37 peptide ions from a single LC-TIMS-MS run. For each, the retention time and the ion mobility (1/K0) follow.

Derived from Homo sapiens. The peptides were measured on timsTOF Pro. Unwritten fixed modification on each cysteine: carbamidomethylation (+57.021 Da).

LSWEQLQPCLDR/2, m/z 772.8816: 68.9 min, 1/K0 1.035
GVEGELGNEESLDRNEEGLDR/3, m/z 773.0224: 46.7 min, 1/K0 0.930
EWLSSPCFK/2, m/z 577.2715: 55.4 min, 1/K0 0.904
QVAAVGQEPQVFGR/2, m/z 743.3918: 47.9 min, 1/K0 1.015
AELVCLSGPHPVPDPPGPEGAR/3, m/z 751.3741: 56.5 min, 1/K0 0.931
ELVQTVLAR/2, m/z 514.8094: 48.2 min, 1/K0 0.872
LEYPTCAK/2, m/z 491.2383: 29.0 min, 1/K0 0.839
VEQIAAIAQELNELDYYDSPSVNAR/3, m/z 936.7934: 95.3 min, 1/K0 1.076
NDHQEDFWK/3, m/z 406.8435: 31.3 min, 1/K0 0.763
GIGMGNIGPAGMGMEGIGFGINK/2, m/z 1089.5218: 86.7 min, 1/K0 1.210
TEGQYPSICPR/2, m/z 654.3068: 36.3 min, 1/K0 0.954
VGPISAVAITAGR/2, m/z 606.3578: 54.5 min, 1/K0 0.921
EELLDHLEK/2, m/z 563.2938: 41.5 min, 1/K0 0.909
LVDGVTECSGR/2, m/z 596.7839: 28.4 min, 1/K0 0.903
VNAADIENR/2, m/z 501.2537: 25.8 min, 1/K0 0.849
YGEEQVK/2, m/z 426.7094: 14.7 min, 1/K0 0.811
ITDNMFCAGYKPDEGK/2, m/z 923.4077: 44.4 min, 1/K0 1.145
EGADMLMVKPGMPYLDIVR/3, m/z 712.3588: 84.7 min, 1/K0 0.884
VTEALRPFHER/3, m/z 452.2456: 27.6 min, 1/K0 0.781
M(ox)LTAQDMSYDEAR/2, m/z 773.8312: 39.9 min, 1/K0 1.021
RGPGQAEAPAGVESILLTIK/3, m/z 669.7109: 75.3 min, 1/K0 0.850
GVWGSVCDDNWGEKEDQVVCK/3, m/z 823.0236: 57.2 min, 1/K0 0.943
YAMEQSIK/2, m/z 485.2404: 29.1 min, 1/K0 0.852
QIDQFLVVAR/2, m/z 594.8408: 62.5 min, 1/K0 0.909
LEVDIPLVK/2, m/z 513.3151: 70.0 min, 1/K0 0.884
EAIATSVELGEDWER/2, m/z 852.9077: 64.4 min, 1/K0 1.088
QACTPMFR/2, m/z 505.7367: 31.8 min, 1/K0 0.846
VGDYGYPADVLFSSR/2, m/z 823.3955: 75.1 min, 1/K0 1.060
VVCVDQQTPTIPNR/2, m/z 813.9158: 43.4 min, 1/K0 1.029
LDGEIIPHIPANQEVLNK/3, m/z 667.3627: 63.7 min, 1/K0 0.855
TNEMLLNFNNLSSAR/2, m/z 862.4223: 71.2 min, 1/K0 1.080
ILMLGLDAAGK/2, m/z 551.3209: 65.6 min, 1/K0 0.918
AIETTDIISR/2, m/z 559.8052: 43.3 min, 1/K0 0.908
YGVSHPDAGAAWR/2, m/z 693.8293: 34.6 min, 1/K0 0.979
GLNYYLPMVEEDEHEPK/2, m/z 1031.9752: 65.0 min, 1/K0 1.262
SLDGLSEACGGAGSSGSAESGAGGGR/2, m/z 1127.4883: 38.3 min, 1/K0 1.192
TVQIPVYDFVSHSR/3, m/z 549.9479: 66.0 min, 1/K0 0.834